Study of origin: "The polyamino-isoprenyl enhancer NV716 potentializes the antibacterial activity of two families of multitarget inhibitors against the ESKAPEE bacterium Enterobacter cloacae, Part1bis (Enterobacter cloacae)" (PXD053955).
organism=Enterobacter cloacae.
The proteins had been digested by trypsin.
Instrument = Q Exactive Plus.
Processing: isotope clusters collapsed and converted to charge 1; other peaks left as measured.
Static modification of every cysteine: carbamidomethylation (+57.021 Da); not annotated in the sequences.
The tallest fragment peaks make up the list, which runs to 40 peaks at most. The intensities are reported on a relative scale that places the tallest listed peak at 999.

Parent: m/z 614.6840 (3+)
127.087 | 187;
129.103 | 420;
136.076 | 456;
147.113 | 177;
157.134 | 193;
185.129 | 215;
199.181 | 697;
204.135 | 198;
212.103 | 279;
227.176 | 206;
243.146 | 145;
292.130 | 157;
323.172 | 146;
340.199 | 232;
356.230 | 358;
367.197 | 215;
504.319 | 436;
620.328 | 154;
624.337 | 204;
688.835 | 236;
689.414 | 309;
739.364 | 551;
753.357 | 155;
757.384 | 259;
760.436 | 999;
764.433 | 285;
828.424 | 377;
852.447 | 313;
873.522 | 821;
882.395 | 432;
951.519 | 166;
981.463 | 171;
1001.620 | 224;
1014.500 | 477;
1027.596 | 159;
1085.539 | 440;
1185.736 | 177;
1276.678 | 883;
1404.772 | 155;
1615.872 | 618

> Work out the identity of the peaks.
129.103 y1-H2O; 136.076 immonium Y; 147.113 y1; 199.181 a2; 204.135 y2; 212.103 int PN; 227.176 b2; 243.146 int NK; 340.199 int PNK; 367.197 y3; 624.337 y6; 739.364 y7; 852.447 y8; 873.522 b8-H2O; 951.519 y9; 1276.678 y12; 1404.772 y13; 1615.872 y15

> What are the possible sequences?
LLPNKPVEVIDSGLYGK
ID confidence: 99%

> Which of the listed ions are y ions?
y1, y2, y3, y6, y7, y8, y9, y12, y13 and y15.